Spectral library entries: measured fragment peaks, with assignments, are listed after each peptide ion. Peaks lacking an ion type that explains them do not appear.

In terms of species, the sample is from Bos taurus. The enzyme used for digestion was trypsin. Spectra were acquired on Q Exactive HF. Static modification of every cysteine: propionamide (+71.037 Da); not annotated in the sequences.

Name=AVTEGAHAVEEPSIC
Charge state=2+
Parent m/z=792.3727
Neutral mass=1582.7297
[193.064, 100] y1+
[1094.508, 43] b11+
[490.232, 31] y4+
[306.148, 30] y2+
[965.471, 21] b10+
[1260.584, 21] b13-H2O+
[836.431, 18] b9+
[737.352, 16] b8+
[167.081, 11] internal-PS-H2O
[666.319, 10] b7+
[143.117, 10] a2+
[280.167, 8] internal-PSI-H2O
[298.176, 8] internal-PSI
[185.092, 7] internal-PS
[1373.676, 7] b14-H2O+
[171.113, 6] b2+
[1278.595, 5] b13+
$$$$
Posterior probability: 0.99

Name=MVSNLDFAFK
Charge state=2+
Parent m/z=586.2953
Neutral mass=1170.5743
[203.121, 100] a2+
[941.472, 34] y8+
[104.053, 30] M immonium
[231.116, 21] b2+
[86.097, 19] L/I immonium
[512.287, 11] y4+
[120.081, 10] F immonium
[129.103, 9] y1-H2O+
[365.219, 9] y3+
[147.113, 8] y1+
[627.312, 8] y5+
[294.182, 8] y2+
[740.396, 5] y6+
[202.082, 5] internal-SN
[1040.545, 5] y9+
[854.438, 4] y7+
[84.081, 4] K-NH3 immonium
[430.191, 4] internal-SNLD
[334.141, 3] internal-DFA
[130.086, 3] y1-NH3+
[924.443, 3] y8-NH3+
[228.134, 2] internal-NL
[187.107, 2] internal-VS
[200.139, 2] internal-NL-CO
[318.146, 2] b3+
[276.168, 2] y2-H2O+
[87.056, 2] N immonium
[923.459, 2] y8-H2O+
[315.165, 1] internal-SNL
$$$$
Posterior probability: 0.99

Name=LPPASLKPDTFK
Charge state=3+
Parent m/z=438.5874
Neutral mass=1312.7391
[129.102, 100] y1-H2O+
[552.309, 75] y10++
[607.308, 55] y5+
[183.149, 50] a2+
[147.113, 37] y1+
[401.227, 30] y11+++ M+1
[130.086, 29] y1-NH3+
[600.830, 29] y11++
[211.144, 28] b2+
[120.081, 27] F immonium
[400.893, 26] y11+++
[304.161, 23] y5++
[935.520, 22] y8+
[395.232, 22] y3+
[468.266, 21] y8++
[543.299, 15] y10-H2O++
[1006.560, 14] y9+
[466.267, 14] b5+
$$$$
Posterior probability: 0.99